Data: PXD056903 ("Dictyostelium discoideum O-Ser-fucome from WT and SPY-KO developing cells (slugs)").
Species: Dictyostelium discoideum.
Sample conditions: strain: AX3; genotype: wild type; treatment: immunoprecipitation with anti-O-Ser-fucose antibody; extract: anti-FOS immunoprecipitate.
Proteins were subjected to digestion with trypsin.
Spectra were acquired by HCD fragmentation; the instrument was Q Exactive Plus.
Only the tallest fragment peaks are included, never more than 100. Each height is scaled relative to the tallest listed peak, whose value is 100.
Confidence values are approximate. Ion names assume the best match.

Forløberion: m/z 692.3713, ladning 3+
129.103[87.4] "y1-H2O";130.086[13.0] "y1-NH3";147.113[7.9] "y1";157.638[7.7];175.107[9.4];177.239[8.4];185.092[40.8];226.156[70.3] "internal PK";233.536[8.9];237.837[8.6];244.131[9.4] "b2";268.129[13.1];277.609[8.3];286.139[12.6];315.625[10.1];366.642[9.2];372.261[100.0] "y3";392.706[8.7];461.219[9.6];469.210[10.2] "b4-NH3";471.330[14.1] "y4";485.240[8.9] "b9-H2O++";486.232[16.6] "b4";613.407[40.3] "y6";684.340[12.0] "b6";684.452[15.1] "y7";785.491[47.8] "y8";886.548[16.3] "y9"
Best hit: KDQNPTTTTTTTTAAAVPKK 99%
Calculated monoisotopic mass: 2074.0906 Da | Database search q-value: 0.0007 | Protein match: Nuclear pore complex protein DDB_G0274915 (DDB_G0274915, Q555D2) | Residues: 198-217 | Taxon: Dictyostelium discoideum | Observed mass: 2074.092 Da